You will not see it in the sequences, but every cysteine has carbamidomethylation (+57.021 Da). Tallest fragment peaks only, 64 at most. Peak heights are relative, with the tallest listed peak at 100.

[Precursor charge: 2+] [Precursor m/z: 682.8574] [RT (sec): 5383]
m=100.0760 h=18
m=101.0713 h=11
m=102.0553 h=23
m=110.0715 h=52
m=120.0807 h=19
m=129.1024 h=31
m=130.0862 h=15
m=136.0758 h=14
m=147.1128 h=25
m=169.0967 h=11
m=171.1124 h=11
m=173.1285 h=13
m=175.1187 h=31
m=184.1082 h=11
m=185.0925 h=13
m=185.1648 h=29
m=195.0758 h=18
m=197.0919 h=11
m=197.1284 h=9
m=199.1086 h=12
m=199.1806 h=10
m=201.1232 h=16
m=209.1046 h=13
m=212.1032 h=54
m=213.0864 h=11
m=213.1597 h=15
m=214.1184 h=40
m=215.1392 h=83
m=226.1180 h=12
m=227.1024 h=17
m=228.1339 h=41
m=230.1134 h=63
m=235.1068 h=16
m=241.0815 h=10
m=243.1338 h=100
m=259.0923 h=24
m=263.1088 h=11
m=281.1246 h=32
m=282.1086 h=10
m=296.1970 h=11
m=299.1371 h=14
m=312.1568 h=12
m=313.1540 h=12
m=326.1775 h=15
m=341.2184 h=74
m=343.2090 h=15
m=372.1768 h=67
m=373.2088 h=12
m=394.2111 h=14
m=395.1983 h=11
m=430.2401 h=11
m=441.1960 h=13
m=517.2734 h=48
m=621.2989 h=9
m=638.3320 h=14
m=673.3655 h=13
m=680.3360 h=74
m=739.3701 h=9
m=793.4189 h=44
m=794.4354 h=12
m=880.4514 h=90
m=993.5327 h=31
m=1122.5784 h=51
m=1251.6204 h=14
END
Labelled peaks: 175.12 y1, 343.21 y3, 430.24 y4, 517.27 y5, 680.34 y6, 793.42 y7, 880.45 y8, 993.53 y9, 1122.58 y10, 1251.62 y11, 243.13 b2, 372.18 b3, 215.14 a2, 169.10 internal PA, 173.13 internal LS-CO, 185.09 internal SP, 201.12 internal LS, 241.08 internal EE-H2O, 259.09 internal EE, 102.06 E immonium, 136.08 Y immonium
Rank 1: IEELSLYSSPAR
Confidence: 0.99
Modifications: none
Theoretical neutral mass: 1363.6983 Da
Matched intensity: 48%
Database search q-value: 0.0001
Precursor neutral mass: 1363.700 Da
Order not shown by the fragments: P10-A11

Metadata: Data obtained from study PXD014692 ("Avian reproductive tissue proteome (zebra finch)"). This sample is of Taeniopygia guttata origin. Sample conditions: run type: fraction series; extract: RIPA buffer protein extract, SDS-PAGE in-gel tryptic digest. Enzyme: trypsin. For these measurements the instrument was Q Exactive and fragmentation was done by HCD.